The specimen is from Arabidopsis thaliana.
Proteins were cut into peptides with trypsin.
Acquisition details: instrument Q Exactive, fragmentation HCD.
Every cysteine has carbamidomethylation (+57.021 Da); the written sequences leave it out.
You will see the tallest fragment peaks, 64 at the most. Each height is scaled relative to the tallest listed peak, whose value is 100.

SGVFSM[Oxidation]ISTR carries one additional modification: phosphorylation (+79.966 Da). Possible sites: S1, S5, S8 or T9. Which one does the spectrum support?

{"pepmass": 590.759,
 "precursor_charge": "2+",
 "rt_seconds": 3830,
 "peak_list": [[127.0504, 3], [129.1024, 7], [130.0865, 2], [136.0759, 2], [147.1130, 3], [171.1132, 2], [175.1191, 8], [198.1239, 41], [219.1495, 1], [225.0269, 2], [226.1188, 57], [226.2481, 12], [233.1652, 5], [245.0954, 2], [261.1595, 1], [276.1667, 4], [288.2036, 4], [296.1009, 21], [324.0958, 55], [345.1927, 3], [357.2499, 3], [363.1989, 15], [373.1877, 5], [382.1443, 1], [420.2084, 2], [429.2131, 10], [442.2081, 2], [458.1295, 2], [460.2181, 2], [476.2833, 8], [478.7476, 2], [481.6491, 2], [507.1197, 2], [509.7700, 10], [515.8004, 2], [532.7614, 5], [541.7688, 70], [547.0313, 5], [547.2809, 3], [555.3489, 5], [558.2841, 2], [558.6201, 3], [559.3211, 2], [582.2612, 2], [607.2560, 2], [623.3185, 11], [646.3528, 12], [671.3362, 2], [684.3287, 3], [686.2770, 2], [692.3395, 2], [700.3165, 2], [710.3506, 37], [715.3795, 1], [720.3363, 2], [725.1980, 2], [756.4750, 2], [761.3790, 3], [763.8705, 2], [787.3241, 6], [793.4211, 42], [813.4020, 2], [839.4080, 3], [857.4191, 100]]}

The observation of b3 at 324.0958, y6 at 710.3506 and y7 at 857.4191 is consistent with S1 and inconsistent with S5. The modification must be on S1, not on S8, to fit b3 at 324.0958, y6 at 710.3506 and y7 at 857.4191. Evidence: b3 at 324.0958, y6 at 710.3506 and y7 at 857.4191. Fits S1. Does not fit T9. The location is S1: S[Phospho]GVFSM[Oxidation]ISTR.

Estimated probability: 99%
Ion assignments: 175.12 -> y1, 276.17 -> y2, 363.20 -> y3, 476.28 -> y4, 623.32 -> y5, 710.35 -> y6, 857.42 -> y7, 429.21 -> y7 2+, 478.75 -> y8 2+, 225.03 -> b2, 324.10 -> b3, 559.32 -> y5-CH4SO, 646.35 -> y6-CH4SO, 692.34 -> y6-H2O, 793.42 -> y7-CH4SO, 839.41 -> y7-H2O, 420.21 -> y7-H2O 2+, 127.05 -> b2-H3PO4, 226.12 -> b3-H3PO4, 373.19 -> b4-H3PO4, 460.22 -> b5-H3PO4, 607.26 -> b6-H3PO4, 720.34 -> b7-H3PO4, 296.10 -> a3, 541.77 -> prec-H3PO4 2+, 382.14 -> internal FSM[Oxidation]